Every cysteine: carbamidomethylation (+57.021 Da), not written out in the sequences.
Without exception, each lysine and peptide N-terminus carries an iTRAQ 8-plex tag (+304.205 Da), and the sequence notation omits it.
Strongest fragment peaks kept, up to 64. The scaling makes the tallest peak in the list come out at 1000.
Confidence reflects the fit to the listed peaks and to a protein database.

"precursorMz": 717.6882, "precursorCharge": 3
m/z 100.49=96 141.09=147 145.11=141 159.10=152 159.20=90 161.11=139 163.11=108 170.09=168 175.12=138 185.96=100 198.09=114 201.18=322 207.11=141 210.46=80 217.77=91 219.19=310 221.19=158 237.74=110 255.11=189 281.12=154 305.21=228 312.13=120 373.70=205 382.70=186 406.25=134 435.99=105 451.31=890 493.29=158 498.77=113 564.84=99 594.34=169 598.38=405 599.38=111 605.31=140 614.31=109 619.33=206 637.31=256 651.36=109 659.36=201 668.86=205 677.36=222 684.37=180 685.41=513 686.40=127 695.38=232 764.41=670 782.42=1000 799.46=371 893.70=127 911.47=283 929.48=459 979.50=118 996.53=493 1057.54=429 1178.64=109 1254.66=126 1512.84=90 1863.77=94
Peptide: unassigned
Observed mass: 2150.043 Da

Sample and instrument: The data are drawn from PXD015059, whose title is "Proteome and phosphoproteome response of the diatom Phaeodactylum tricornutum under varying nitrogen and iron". The specimen is from Phaeodactylum tricornutum. Experimental condition: material: cells; fraction: fraction 2. Instrument used: LTQ Orbitrap Velos.